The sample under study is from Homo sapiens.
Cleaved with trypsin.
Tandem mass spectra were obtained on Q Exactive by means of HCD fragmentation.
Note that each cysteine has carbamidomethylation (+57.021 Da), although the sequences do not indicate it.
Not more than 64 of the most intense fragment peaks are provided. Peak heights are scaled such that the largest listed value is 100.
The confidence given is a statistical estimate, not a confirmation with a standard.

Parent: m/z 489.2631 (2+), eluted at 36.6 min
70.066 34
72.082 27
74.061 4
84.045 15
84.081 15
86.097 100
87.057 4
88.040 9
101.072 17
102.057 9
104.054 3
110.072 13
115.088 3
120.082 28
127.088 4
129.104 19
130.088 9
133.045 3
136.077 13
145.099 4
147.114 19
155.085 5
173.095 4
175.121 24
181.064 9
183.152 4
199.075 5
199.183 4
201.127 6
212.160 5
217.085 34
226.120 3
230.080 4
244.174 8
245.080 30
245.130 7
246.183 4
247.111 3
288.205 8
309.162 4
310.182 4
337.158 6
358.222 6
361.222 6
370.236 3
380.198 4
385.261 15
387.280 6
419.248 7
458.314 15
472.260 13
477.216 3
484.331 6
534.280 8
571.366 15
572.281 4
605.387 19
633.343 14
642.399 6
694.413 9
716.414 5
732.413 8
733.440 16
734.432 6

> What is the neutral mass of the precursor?
In daltons, 976.512, from (m/z − 1.00728) × 2.

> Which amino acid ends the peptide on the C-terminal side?
Arginine (R).

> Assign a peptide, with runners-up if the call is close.
DEQFAVLR
Match confidence: very high, 98%

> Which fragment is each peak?
175.121	y1
288.205	y2
387.280	y3
458.314	y4
605.387	y5
733.440	y6
245.080	b2
716.414	y6-NH3
88.040	a1
217.085	a2
72.082	imm V
84.045	imm E-H2O
86.097	imm L/I
101.072	imm Q
102.057	imm E
120.082	imm F

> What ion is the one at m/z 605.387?
Assignment for m/z 605.387: y5, i.e. the last 5 residues (FAVLR), charge 1+.

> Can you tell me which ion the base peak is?
m/z 86.097 is assigned as imm L/I, that is, the immonium ion of leucine or isoleucine.

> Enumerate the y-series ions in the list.
y1, y2, y3, y4, y5 and y6.